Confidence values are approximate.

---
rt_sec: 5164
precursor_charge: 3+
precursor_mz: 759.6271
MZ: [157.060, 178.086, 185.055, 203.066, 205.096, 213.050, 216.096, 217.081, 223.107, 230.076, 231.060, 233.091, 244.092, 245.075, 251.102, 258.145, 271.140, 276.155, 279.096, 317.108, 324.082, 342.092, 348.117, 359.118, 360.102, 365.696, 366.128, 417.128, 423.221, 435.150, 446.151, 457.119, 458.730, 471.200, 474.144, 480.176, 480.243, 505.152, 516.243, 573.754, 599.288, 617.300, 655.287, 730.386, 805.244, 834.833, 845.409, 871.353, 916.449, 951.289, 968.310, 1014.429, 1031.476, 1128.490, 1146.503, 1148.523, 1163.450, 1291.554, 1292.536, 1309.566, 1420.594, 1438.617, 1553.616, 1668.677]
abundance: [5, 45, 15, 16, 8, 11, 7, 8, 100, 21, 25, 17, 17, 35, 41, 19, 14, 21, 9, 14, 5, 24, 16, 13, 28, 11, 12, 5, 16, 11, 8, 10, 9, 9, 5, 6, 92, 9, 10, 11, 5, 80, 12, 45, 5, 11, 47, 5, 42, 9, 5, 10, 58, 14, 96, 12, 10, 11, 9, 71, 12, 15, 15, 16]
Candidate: YSDNEDDEYDDADLHGFEK 99%
Elemental formula: C96H129N23O42
Precursor error: -3.1 ppm
Share of listed intensity explained: 86%
Cleavages seen: 15 of 18
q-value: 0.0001
Residues whose order the peaks leave open: Y1-S2, E18-K19
Identified fragments:
185.055: internal SD-H2O
203.066: internal SD
205.096: internal GF
216.096: internal NE-CO
217.081: internal ED-CO
223.107: a2
230.076: internal DN
231.060: internal DD
233.091: b2-H2O
244.092: internal NE
245.075: internal ED
251.102: b2
258.145: y2-H2O
276.155: y2
279.096: internal YD
317.108: internal SDN
342.092: internal EDD-H2O
348.117: b3-H2O
359.118: internal DNE
360.102: internal EDD
365.696: y6^2
366.128: b3
423.221: y3
446.151: internal SDNE
458.730: y8^2
471.200: internal HGFE
474.144: internal DNED
480.176: b4
480.243: y4
516.243: y9^2
573.754: y10^2
599.288: y5-H2O
617.300: y5
655.287: y11^2
730.386: y6
834.833: y14^2
845.409: y7
916.449: y8
951.289: b8-NH3
968.310: b8
1031.476: y9
1128.490: y10-H2O
1146.503: y10
1291.554: y11-H2O
1292.536: y11-NH3
1309.566: y11
1420.594: y12-H2O
1438.617: y12

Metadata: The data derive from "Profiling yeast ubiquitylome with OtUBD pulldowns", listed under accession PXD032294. Sample: Saccharomyces cerevisiae. Sample conditions: material: whole cell lysate, affinity pulldown eluate; medium: YPD; time: mid-exponential phase. Digest: trypsin. Analysis was carried out on Q Exactive.